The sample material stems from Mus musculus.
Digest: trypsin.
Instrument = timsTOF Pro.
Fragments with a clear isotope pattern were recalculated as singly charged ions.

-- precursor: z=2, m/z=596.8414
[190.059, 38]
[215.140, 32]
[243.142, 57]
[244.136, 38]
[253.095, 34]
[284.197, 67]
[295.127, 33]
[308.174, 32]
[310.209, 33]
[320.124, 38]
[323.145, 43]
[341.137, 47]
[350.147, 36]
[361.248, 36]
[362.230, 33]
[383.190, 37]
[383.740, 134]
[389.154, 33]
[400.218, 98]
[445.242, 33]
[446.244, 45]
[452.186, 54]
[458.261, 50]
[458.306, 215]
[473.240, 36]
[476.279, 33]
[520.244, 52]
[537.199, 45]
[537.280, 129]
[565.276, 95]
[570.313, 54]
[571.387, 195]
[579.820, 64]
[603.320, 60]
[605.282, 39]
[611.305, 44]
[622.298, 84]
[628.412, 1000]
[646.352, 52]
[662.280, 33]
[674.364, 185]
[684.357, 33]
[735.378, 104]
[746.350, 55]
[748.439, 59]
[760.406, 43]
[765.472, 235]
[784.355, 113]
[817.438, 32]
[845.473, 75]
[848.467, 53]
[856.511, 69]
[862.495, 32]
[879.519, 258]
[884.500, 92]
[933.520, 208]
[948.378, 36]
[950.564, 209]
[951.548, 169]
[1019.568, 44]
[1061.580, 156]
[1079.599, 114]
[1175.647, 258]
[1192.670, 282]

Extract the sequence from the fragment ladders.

The precursor ion at m/z 596.8414 carries charge 2+, so its neutral mass is 1191.668 Da.

We read the y series from the C-terminus, starting from water plus a proton (19.018):
y? 458.306: +439.288 = residues left unassigned
y? 571.387: +113.081 = L/I
y? 628.412: +57.025 = G
y? 765.472: +137.060 = H
y? 879.519: +114.047 = N
y? 950.564: +71.045 = A
y? 1079.599: +129.035 = E
Last y ion to MH+: 113.08 = L/I

From a start of one proton (1.007), the b ions read from the N-terminal end:
b? 565.276: +564.269 = residues left unassigned
b? 622.298: +57.022 = G
b? 735.378: +113.080 = L/I
b? 848.467: +113.089 = L/I
What remains between the final b ion and the whole peptide (MH+, less water)? 326.20 = residues left unassigned

Combined: LEANHGLL[gap 326.20]. These steps give only the mass of each gap. Each L may be isoleucine.

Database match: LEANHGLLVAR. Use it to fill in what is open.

326.20 Da is VAR, whose residues add up to 326.207.
Whole peptide: calculated 1191.672 Da, measured 1191.668.

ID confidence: 99%
Assigned peaks: 215.140 = a2 | 284.197 = internal-GLL | 308.174 = internal-HGL | 323.145 = internal-ANH | 458.306 = y4 | 537.280 = a5 | 565.276 = b5 | 571.387 = y5 | 622.298 = b6 | 628.412 = y6 | 735.378 = b7 | 748.439 = y7-NH3 | 765.472 = y7 | 848.467 = b8 | 862.495 = y8-NH3 | 879.519 = y8 | 933.520 = y9-NH3 | 950.564 = y9 | 1061.580 = y10-H2O | 1079.599 = y10